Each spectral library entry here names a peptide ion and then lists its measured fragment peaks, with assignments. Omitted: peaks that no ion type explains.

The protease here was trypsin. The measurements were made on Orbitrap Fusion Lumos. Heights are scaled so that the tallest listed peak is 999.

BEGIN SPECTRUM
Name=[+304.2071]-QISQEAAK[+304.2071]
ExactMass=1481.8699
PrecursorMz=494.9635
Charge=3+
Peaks
198.087, int 32 = internal SQ-18
216.098, int 75 = internal SQ
258.108, int 89 = internal QE
261.682, int 40 = y2^2+
305.214, int 65 = tag ion
345.141, int 41 = internal SQE
405.278, int 76 = a1
416.746, int 40 = y5-18^2+
433.273, int 999 = b1
451.320, int 610 = y1
518.362, int 102 = a2
522.357, int 657 = y2
546.357, int 562 = b2
593.394, int 343 = y3
605.393, int 34 = a3
615.378, int 319 = b3-18
633.389, int 297 = b3
704.426, int 41 = y4-18
722.436, int 140 = y4
733.453, int 42 = a4
743.437, int 51 = b4-18
761.447, int 188 = b4
833.468, int 24 = y5-17
850.498, int 20 = y5
862.496, int 10 = a5
873.467, int 15 = b5-17
890.490, int 66 = b5
END SPECTRUM
ID confidence: very strong

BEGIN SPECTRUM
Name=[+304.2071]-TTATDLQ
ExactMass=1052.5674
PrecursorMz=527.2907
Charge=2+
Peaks
147.076, int 358 = y1
217.081, int 32 = internal TD
243.134, int 22 = y2-17
260.160, int 83 = y2
305.215, int 56 = tag ion
378.266, int 12 = a1
406.262, int 115 = b1
489.299, int 91 = b2-18
507.310, int 213 = b2
550.349, int 46 = a3
560.339, int 41 = b3-18
578.347, int 217 = b3
651.398, int 20 = a4
661.383, int 67 = b4-18
679.395, int 86 = b4
776.413, int 61 = b5-18
794.421, int 999 = b5
907.510, int 46 = b6
END SPECTRUM
ID confidence: very strong

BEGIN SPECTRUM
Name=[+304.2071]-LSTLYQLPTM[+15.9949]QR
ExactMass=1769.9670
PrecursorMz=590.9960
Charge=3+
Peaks
136.075, int 650 = imm. Y
305.213, int 239 = tag ion
324.660, int 126 = y5^2+
390.302, int 326 = a1
418.297, int 891 = b1
487.261, int 64 = y4-64
487.317, int 49 = b2-18
584.313, int 999 = y5-64
588.368, int 324 = b3-18
606.378, int 668 = b3
648.312, int 668 = y5
691.464, int 129 = a4
697.397, int 201 = y6-64
701.450, int 166 = b4-18
719.461, int 947 = b4
761.393, int 110 = y6
825.455, int 119 = y7-64
854.526, int 56 = a5
882.524, int 247 = b5
889.461, int 69 = y7
988.512, int 68 = y8-64
END SPECTRUM
ID confidence: very strong